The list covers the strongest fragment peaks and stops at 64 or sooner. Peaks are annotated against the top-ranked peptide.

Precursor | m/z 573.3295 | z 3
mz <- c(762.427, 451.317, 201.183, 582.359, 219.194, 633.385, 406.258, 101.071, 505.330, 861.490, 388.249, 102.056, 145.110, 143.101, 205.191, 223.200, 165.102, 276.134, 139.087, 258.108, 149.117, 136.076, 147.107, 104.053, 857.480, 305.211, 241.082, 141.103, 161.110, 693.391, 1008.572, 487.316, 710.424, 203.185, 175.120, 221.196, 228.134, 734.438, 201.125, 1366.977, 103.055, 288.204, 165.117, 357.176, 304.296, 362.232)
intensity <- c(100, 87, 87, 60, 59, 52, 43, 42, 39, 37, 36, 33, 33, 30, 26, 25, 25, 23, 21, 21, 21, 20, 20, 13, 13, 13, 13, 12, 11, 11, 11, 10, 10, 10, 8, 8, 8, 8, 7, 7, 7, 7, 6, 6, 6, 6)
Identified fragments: 451.317: y1, 582.359: y2, 710.424: y3, 857.480: y4, 406.258: b1, 505.330: b2, 633.385: b3, 762.427: b4, 861.490: b5, 1008.572: b6, 693.391: y3-NH3, 487.316: b2-H2O, 734.438: a4, 228.134: int VQ, 258.108: int QE, 276.134: int FQ, 357.176: int VQE, 101.071: imm. Q, 102.056: imm. E, 104.053: imm. M, 305.211: cleaved tag
Candidate: [iTRAQ8plex]-TVQEVFQMK[iTRAQ8plex]
Assignment confidence: 0.99
Molecular formula: C63[13C]14H128N18[15N]2O21S
Monoisotopic mass: 1716.9694 Da
Precursor mass error: -1.6 ppm
Backbone bonds with an ion: 8 of 8
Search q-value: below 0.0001
Protein's organism: Acanthochromis polyacanthus
Order taken from the database: none

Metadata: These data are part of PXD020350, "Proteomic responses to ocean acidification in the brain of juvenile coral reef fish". Material from Acanthochromis polyacanthus was analysed. Whole brain proteins from AllPrep flow-through, acetone precipitated, urea lysis, trypsin digestion, Sep-Pak desalting, iTRAQ 8-plex labelling of pooled samples, SCX fractionation into 15 fractions, nanoLC-MS/MS on Q Exactive HF, positive mode, top-10 HCD, three technical replicates. Sample conditions: material: whole brain; time: juvenile, 5 weeks old; extract: protein, tryptic peptides, SCX fractionated; mixed channels: control and elevated CO2 (short-term, long-term, inter-generational) for sensitive and tolerant parental phenotypes. The protease used was trypsin. What were the spectra measured on? Q Exactive HF.